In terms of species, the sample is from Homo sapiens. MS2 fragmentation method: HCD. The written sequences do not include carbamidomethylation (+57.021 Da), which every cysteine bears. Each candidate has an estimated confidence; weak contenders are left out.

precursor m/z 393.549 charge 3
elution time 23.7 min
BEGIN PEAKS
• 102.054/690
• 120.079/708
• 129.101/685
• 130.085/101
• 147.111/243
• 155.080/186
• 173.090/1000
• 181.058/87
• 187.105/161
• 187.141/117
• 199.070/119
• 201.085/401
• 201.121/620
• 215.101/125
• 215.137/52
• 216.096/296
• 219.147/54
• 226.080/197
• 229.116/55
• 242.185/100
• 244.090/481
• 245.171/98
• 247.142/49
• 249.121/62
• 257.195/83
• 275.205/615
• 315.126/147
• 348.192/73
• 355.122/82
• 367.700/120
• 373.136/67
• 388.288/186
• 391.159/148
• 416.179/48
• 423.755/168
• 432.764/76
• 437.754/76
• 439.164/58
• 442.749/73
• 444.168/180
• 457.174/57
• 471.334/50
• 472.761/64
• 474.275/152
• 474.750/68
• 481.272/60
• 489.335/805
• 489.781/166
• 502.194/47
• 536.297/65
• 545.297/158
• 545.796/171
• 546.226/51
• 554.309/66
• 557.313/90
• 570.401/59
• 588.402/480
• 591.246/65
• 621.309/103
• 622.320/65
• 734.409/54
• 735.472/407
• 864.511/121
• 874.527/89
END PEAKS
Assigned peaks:
y1	147.111
y2	275.205
y3	388.288
y4	489.335
y4++	245.171
y5	588.402
y6	735.472
y7	864.511
y8++	489.781
b2	201.085
b3	315.126
b4	444.168
y1-H2O	129.101
y1-NH3	130.085
y2-H2O	257.195
y7-H2O++	423.755
y9-H2O++	545.297
a2	173.090
int(TI-CO)	187.141
int(VT)	201.121
int(TI)	215.137
int(EN-CO)	216.096
int(FV-CO)	219.147
int(EN-H2O)	226.080
int(IK)	242.185
int(EN)	244.090
int(FV)	247.142
int(NEF)	391.159
imm(E)	102.054
imm(F)	120.079
y9-H2O++ isotope	545.796
Top candidate: AENEFVTIKK - tentative or AENEFVTLKK - tentative
The I/L forms fit the peaks equally well.
Precursor neutral mass: 1177.625 Da